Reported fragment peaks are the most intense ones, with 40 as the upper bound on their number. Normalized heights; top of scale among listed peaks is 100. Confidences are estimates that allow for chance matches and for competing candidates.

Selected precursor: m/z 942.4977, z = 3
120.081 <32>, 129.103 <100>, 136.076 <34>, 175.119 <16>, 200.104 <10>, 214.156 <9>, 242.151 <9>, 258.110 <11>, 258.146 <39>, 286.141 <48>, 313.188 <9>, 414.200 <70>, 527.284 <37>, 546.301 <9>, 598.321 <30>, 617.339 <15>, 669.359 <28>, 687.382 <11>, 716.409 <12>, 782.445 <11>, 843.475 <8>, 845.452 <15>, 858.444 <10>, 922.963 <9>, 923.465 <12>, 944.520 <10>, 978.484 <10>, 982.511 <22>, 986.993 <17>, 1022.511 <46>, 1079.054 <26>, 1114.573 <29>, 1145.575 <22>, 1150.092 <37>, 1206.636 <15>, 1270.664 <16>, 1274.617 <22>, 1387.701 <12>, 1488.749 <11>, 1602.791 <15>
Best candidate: (cam)-VEQIAAIAQELNTLEYHEVASVNAR
ID confidence: 75%
Could also be: something unlisted, 25%
Precursor neutral mass: 2824.471 Da
Marked peaks:
120.081 <32> (?), 129.103 <100> (a1), 136.076 <34> (imm Y), 175.119 <16> (y1), 200.104 <10> (int. AQ), 214.156 <9> (int. QI-CO), 242.151 <9> (int. QI), 258.110 <11> (int. EQ), 258.146 <39> (a2), 286.141 <48> (b2), 313.188 <9> (int. QIA), 414.200 <70> (b3), 527.284 <37> (b4), 546.301 <9> (y5), 598.321 <30> (b5), 617.339 <15> (y6), 669.359 <28> (b6), 687.382 <11> (?), 716.409 <12> (y7), 782.445 <11> (b7), 843.475 <8> (?), 845.452 <15> (y8), 858.444 <10> (y15++), 922.963 <9> (y16++), 923.465 <12> (y16++ 13C), 944.520 <10> (?), 978.484 <10> (y17-NH3++), 982.511 <22> (y9), 986.993 <17> (y17++), 1022.511 <46> (y18++), 1079.054 <26> (y19++), 1114.573 <29> (y20++), 1145.575 <22> (y10), 1150.092 <37> (y21++), 1206.636 <15> (y22++), 1270.664 <16> (y23++), 1274.617 <22> (y11), 1387.701 <12> (y12), 1488.749 <11> (y13), 1602.791 <15> (y14)

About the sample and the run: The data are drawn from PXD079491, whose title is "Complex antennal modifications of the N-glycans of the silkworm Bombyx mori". This sample is of Bombyx mori origin. Recorded for this sample: extract: HILIC glycopeptide enrichment, trypsin in-solution digest. Proteolysis: trypsin. Precursors were fragmented using HCD; instrument: Q Exactive HF.